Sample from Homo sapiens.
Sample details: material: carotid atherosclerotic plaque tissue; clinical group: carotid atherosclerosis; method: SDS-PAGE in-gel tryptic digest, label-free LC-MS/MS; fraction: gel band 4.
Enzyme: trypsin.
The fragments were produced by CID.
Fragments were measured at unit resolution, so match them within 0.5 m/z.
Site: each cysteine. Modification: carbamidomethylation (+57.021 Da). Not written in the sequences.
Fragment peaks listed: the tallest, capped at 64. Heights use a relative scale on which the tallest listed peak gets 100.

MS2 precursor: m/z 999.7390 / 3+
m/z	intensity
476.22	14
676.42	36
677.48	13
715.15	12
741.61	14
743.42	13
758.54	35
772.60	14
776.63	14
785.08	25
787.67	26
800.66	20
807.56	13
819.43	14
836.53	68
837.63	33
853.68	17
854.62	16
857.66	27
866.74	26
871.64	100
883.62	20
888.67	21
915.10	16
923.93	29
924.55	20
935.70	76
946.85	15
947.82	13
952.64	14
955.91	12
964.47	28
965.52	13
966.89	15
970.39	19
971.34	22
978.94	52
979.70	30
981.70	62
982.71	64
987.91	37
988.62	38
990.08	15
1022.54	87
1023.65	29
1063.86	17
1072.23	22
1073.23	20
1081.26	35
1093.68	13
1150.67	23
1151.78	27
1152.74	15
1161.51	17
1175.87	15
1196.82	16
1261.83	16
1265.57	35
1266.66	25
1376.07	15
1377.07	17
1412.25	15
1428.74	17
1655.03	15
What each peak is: 476.22 (y4), 676.42 (y6), 836.53 (y7), 1022.54 (y8), 1093.68 (y9), 1150.67 (y10), 1265.57 (y11), 1428.74 (y12), 715.15 (y12 2+), 924.55 (b16 2+), 988.62 (b18 2+), 1161.51 (b20 2+), 1261.83 (b22 2+), 1412.25 (b25 2+), 819.43 (y7-NH3), 776.63 (b14-H2O 2+), 677.48 (y6 isotope), 837.63 (y7 isotope), 1023.65 (y8 isotope), 1266.66 (y11 isotope)
Peptide: GRLN(+0.98)M(+15.99)QTGATEDDYYDGAWCAEDDAR - tentative or GRLNM(+15.99)QTGATEDDYYDGAWCAEDDAR isolated at M+1 - speculative or GRLNM(+15.99)Q(+0.98)TGATEDDYYDGAWCAEDDAR - speculative
Protein match: Adipocyte enhancer-binding protein 1 (AEBP1, Q8IUX7)
Position in protein: 415-440
Species: Homo sapiens